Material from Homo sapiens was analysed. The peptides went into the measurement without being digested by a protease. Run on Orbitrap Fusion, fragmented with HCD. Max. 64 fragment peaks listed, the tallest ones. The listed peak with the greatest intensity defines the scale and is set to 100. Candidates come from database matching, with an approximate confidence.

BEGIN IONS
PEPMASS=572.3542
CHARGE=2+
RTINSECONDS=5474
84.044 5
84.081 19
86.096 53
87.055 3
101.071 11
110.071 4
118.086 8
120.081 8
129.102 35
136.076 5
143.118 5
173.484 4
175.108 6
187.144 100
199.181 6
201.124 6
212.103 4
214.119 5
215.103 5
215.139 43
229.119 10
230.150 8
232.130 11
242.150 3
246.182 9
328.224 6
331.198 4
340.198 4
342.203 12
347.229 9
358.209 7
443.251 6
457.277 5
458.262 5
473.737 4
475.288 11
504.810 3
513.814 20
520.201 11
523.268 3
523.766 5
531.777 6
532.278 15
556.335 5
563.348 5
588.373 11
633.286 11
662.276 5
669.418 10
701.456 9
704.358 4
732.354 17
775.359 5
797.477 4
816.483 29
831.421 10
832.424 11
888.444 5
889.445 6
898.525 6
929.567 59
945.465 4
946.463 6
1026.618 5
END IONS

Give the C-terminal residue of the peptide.
V, that is, valine.

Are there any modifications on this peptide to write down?
Nope.

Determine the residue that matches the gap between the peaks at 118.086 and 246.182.
That is a gap of 128.096, so it matches lysine (K) (residue mass 128.095).

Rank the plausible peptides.
1. TLLDLIQTKV - 99%

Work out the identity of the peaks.
Q-NH3 immonium: 84.04
K-NH3 immonium: 84.08
L/I immonium: 86.10
Q immonium: 101.07
y1: 118.09
a2: 187.14
LD-CO internal: 201.12
b2: 215.14
LD internal: 229.12
TK internal: 230.15
IQ internal: 242.15
y2: 246.18
b3: 328.22
QTK-H2O internal: 340.20
LLD internal: 342.20
y3: 347.23
QTK internal: 358.21
b4: 443.25
y4-H2O: 457.28
y4-NH3: 458.26
y4: 475.29
b9-H2O++: 504.81
b9++: 513.81
b5: 556.34
p-H2O++: 563.35
y5: 588.37
b6: 669.42
y6: 701.46
b7: 797.48
y7: 816.48
b8: 898.53
y8: 929.57
b9: 1026.62

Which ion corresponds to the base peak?
Peak at m/z 187.144, assigned a2: the first 2 residues (TL), charge 1+, minus CO.

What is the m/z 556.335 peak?
The peak at m/z 556.335 is assigned to b5, which represents the first 5 residues (TLLDL), charge 1+.